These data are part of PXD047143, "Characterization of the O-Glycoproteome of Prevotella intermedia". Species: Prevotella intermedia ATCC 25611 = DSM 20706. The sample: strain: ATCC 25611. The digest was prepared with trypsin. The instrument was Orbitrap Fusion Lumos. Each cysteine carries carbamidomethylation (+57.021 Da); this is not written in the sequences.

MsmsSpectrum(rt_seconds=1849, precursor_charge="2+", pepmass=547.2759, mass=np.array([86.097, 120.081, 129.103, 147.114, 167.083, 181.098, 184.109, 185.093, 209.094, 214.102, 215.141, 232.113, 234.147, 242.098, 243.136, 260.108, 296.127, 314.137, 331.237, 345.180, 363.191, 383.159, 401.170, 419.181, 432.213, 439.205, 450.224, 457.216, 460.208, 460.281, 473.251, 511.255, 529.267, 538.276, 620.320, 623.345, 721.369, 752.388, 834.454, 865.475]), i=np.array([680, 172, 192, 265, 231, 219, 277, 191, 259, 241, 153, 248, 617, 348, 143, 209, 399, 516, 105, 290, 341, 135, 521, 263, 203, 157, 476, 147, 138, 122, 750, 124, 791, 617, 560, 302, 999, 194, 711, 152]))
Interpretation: QMITFGGSPR
Confidence in the match: 0.90
Calculated monoisotopic mass: 1092.5386 Da; Precursor error: -1.2 ppm; Matched intensity: 45%; Cleavages seen: 4 of 9; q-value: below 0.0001; Precursor neutral mass: 1092.537 Da
Fragment ions:
| m/z | ion |
|---|---|
| 86.097 | immonium L/I |
| 120.081 | immonium F |
| 167.083 | int(SP-18) |
| 185.093 | int(SP) |
| 215.141 | int(IT) |
| 232.113 | a2 |
| 242.098 | b2-18 |
| 260.108 | b2 |
| 457.216 | b4-17 |
| 473.251 | y5 |
| 538.276 | precursor-18(2+) |
| 620.320 | y6 |
| 721.369 | y7 |
| 834.454 | y8 |
Probably co-isolated: EPLEYEAIK/2 at m/z 546.28, with y1 147.114, y3 331.237, y4 460.281, y5 623.345, y6 752.388, y7 865.475